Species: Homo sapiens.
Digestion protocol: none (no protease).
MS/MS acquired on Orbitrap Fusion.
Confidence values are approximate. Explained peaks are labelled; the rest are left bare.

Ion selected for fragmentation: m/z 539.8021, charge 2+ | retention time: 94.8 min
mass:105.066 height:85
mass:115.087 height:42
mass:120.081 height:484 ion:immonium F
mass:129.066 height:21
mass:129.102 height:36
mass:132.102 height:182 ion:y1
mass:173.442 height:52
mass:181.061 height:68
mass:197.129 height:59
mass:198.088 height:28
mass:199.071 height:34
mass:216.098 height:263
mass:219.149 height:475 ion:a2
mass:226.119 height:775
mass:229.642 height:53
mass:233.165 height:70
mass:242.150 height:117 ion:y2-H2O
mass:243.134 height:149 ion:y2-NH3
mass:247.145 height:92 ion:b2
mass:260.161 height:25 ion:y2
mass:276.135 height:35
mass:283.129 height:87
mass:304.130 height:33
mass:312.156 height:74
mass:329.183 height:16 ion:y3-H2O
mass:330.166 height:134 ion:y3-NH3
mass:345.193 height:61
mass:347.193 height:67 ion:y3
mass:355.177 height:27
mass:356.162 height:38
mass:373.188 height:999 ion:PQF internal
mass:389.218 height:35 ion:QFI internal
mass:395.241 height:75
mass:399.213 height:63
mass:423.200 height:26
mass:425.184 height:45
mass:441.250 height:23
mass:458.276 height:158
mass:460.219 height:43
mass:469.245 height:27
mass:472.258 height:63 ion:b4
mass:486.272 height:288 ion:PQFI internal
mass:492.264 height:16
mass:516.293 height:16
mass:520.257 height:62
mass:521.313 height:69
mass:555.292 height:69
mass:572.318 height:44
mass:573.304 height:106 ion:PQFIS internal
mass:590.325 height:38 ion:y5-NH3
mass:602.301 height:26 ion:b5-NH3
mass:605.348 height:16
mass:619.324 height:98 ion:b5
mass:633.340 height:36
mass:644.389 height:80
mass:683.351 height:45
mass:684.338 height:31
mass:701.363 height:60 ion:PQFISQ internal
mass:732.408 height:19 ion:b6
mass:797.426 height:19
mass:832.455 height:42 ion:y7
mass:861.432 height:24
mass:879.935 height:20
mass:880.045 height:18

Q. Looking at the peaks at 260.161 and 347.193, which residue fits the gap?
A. The residue matching the gap of 87.032 is serine (S), residue mass 87.032.

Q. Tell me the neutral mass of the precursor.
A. 1077.590 Da, from (m/z − 1.00728) × 2.

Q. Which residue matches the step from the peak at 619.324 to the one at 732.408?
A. The peaks are 113.084 apart, matching leucine or isoleucine (L/I) with residue mass 113.084.

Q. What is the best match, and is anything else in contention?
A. FVPQFISQL
ID confidence: 99%

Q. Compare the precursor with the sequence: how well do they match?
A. From the calculated m/z, 539.8002, an error of +3.5 ppm follows.